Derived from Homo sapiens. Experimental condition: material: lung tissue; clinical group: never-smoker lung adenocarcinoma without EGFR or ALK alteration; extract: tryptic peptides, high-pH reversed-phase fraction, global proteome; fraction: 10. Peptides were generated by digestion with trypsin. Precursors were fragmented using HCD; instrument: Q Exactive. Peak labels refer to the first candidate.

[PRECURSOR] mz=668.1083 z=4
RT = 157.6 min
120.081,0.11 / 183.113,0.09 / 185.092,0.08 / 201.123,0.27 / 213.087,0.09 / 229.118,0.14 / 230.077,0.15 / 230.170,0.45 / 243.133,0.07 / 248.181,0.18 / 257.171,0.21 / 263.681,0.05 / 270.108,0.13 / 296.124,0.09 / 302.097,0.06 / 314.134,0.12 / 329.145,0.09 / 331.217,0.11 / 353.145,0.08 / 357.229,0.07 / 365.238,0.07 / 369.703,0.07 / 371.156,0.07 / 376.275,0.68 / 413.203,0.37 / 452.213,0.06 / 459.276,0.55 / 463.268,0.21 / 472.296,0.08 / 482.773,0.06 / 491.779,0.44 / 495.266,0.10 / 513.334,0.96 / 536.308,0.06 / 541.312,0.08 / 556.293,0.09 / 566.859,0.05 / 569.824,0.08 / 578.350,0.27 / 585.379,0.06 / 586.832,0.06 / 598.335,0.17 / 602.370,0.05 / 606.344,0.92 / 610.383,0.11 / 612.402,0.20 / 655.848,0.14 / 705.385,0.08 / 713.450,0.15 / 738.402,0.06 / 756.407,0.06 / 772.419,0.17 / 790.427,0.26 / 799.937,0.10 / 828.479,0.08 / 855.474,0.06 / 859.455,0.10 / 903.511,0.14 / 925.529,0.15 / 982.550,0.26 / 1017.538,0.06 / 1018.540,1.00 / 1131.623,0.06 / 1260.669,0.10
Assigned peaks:
120.081	immonium F
183.113	internal SL-18
185.092	internal PS
201.123	internal SL
213.087	internal PD
229.118	internal LD
230.077	internal DGG
230.170	intact tag
243.133	internal IE
257.171	y_2^2+
270.108	internal GPD
296.124	internal PDT-18
314.134	internal PDT
329.145	internal VDGG
331.217	b_1
357.229	y_4^2+
371.156	internal GPDT
376.275	y_1
413.203	internal PSLD
459.276	b_2
463.268	y_6^2+
482.773	y_7-18^2+
491.779	y_7^2+
513.334	y_2
541.312	y_8^2+
569.824	y_9^2+
578.350	a_3
598.335	y_10^2+
606.344	b_3
612.402	y_3
655.848	y_11^2+
705.385	y_12^2+
713.450	y_4
772.419	b_5-18
790.427	b_5
828.479	y_5
903.511	b_6
925.529	y_6
982.550	y_7
1018.540	b_7
1131.623	b_8
1260.669	b_9
Assignment: (tmt)-TQFPSLDIEVDGGVGPDTVHK(tmt) (99%)
Calculated mass: 2668.4114 Da | Mass error: -2.7 ppm | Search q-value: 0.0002 | Protein match: Ribulose-phosphate 3-epimerase (RPE, Q96AT9) | Position in protein: 165-185 | Taxon: Homo sapiens | Neutral mass: 2668.404 Da | Order taken from the database: P4-S5